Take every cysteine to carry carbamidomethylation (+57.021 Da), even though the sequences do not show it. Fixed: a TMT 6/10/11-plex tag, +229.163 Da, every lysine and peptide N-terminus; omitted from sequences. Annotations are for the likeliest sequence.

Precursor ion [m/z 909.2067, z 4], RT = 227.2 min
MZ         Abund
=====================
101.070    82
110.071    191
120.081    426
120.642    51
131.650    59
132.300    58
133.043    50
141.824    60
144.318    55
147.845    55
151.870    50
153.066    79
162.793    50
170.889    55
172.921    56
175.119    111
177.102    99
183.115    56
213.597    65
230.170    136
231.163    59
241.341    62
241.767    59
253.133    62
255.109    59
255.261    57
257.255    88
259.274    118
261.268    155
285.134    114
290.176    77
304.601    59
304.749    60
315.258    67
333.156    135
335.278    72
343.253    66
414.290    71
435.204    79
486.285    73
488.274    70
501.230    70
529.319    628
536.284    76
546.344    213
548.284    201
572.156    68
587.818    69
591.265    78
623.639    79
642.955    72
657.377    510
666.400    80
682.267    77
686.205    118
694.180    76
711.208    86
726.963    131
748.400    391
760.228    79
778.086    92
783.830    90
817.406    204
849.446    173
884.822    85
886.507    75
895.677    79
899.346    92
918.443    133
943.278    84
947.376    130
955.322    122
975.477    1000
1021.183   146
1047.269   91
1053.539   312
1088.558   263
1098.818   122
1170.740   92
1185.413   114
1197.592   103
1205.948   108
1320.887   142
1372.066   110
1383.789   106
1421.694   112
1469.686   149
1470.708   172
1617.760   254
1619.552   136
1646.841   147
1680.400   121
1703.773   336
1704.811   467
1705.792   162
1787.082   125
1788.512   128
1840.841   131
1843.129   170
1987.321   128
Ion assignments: 175.119 -> y1 +R, 435.204 -> y3 +ME, 548.284 -> y4 +L, 748.400 -> y6 +SL, 849.446 -> y7 +T, 1053.539 -> y9 +GF, 1197.592 -> y11 +GS, 1469.686 -> y15, 1840.841 -> y18 +HSF, 343.253 -> b1 +L, 414.290 -> b2 +A, 529.319 -> b3 +D, 657.377 -> b4 +Q, 817.406 -> b5 +C, 918.443 -> b6 +T, 975.477 -> b7 +G, 1088.558 -> b8 +L, 315.258 -> a1, 285.134 -> int. FH, 333.156 -> int. QGF, 101.070 -> Imm-Q, 110.071 -> Imm-H, 120.081 -> Imm-F, 133.043 -> Imm-C(cam), 230.170 -> cleaved tag
Sequence: LADQCTGLQGFLIFHSFGGGTGSGFTSLLMER, probability 99%
Modifications: only the fixed ones | Cleavages seen: 17 of 31 | Observed mass: 3632.798 Da | Residues the ladder does not order: Q9-F14, H15-F17, G18-T21, G22-S23, G24-F25, S27-L28, M30-E31

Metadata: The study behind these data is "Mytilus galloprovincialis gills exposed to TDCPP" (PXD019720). The sample was sourced from Mytilus galloprovincialis. Recorded for this sample: run type: fraction series; material: gills; mixed conditions: control, solvent control (acetone) and TDCPP 10 µg/L at 7 and 28 days; extract: high pH reversed-phase peptide fraction; fraction: fraction 8. Digest: trypsin. The experiment used LTQ Orbitrap Elite as its mass spectrometer.